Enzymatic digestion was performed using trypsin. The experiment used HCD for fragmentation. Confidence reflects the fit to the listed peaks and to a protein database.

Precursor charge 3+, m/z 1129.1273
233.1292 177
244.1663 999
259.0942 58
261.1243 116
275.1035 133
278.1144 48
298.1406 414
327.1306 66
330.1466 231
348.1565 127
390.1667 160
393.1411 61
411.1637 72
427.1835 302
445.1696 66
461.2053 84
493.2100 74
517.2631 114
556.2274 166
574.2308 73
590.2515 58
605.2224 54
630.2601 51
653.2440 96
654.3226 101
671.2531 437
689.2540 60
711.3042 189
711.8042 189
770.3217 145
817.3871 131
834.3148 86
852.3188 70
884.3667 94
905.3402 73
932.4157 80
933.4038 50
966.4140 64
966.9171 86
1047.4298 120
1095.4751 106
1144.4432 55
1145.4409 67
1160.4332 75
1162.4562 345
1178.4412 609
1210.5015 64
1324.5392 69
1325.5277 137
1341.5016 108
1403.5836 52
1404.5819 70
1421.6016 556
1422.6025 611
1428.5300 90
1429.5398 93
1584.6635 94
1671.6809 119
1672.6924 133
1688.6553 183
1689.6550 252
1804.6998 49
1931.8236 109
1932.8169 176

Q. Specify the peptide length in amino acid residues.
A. The peptide is 28 residues long.

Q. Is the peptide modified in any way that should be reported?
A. Yes, modified as follows: acetylation on the N-terminus.

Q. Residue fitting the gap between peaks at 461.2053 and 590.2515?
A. It works out to 129.0462, which fits glutamate (E) (residue mass 129.0426).

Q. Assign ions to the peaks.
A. 244.17 (y2), 517.26 (y5), 654.32 (y6), 817.39 (y7), 932.42 (y8), 1095.48 (y9), 1210.50 (y10), 1324.54 (y11), 1421.60 (y12), 711.30 (y12^2+), 1584.66 (y13), 1671.68 (y14), 1931.82 (y16), 966.41 (y16^2+), 390.17 (b3), 461.21 (b4), 590.25 (b5), 1403.58 (y12-H2O), 1404.58 (y12-NH3), 1325.53 (y22-NH3^2+), 275.10 (b2-H2O), 298.14 (int PAE), 327.13 (int PND), 330.15 (int PYS-H2O), 348.16 (int PYS), 393.14 (int NYD), 411.16 (int HTGD), 427.18 (int PAEE), 556.23 (int PAEEE), 605.22 (int PNDYD), 671.25 (int PAEEED), 711.80 (y12^2+ 13C), 966.92 (y16^2+ 13C), 1422.60 (y12 13C), 1672.69 (y14 13C), 1932.82 (y16 13C)

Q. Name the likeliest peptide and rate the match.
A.
1) [+42.0106]-SYPAEEEDVNYDPYSYPNDYDYHTGDPK (confidence 99%)

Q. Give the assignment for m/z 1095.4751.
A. At m/z 1095.4751 the ion is y9, which denotes the last 9 residues (YDYHTGDPK), charge 1+.

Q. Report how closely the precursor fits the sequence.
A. The calculated value is m/z 1129.1250, and the resulting error is +2.1 ppm.

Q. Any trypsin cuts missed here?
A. No site was missed.

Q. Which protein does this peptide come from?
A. Eukaryotic translation initiation factor 3 subunit L (eif3l, Q7T2A5), residues 2 to 29.